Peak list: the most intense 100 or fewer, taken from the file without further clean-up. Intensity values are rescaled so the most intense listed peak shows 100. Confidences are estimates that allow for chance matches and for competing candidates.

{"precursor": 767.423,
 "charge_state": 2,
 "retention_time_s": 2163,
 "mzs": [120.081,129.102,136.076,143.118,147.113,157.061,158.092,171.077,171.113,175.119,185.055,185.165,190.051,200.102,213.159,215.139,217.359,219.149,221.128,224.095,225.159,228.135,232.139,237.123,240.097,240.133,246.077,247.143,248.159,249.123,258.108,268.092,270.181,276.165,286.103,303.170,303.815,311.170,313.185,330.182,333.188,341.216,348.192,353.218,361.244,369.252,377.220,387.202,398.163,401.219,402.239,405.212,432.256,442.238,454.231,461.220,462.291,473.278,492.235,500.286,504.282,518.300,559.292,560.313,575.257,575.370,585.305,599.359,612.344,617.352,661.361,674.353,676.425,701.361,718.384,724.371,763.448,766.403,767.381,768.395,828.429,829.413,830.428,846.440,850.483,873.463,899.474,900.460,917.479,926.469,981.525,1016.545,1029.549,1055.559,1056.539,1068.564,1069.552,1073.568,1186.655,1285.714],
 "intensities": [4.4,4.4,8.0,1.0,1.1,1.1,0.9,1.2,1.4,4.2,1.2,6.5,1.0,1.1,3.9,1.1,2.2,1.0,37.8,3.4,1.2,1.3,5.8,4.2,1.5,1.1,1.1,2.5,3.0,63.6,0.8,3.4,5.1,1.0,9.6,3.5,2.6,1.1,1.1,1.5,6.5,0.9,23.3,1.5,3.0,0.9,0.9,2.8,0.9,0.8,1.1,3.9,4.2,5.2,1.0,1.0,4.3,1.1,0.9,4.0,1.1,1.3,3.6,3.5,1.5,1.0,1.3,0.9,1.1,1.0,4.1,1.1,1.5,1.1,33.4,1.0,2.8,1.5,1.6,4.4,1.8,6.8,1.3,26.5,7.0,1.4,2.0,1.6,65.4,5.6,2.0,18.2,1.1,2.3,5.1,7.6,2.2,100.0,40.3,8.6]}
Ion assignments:
ion	m/z
y1	175.119
y2	232.139
y3	333.188
y4	432.256
y5	560.313
y6	661.361
y7	718.384
y8	846.440
y9	917.479
y10	1016.545
y11	1073.568
y12	1186.655
y13	1285.714
b2	249.123
b3	348.192
b5	518.300
y1-NH3	158.092
y7-NH3	701.361
y8-H2O	828.429
y8-NH3	829.413
y9-H2O	899.474
y9-NH3	900.460
y11-H2O	1055.559
y11-NH3	1056.539
b3-H2O	330.182
b5-H2O	500.286
b6-H2O	599.359
a2	221.128
int(IG-CO)	143.118
int(IG)	171.113
int(VI-CO)	185.165
int(AQ)	200.102
int(VI)	213.159
int(FV-CO)	219.149
int(QV)	228.135
int(FV)	247.143
int(VIG)	270.181
int(IGVA)	341.216
int(VIGV)	369.252
F immonium	120.081
First choice: TFVIGVAQGTQVTGR (very high)
Formula: C67H112N20O21
Matched intensity: 78%
Bond coverage: 13 of 14
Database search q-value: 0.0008
Protein match: Proliferation-associated protein 2G4 (Pa2g4, P50580)
Protein positions: 124-138
Taxon: Mus musculus
Termini: one end was not made by the enzyme
Order not fixed by the main ion series: T1-F2

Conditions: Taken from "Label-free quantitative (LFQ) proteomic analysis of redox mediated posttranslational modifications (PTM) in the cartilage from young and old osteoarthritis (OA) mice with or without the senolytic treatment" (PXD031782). In terms of species, the sample is from Mus musculus. The sample: strain: C57BL/6; material: knee joint cartilage; health: osteoarthritis (anterior cruciate ligament transection). Digest: trypsin. Mass spectrometer used: Q Exactive HF.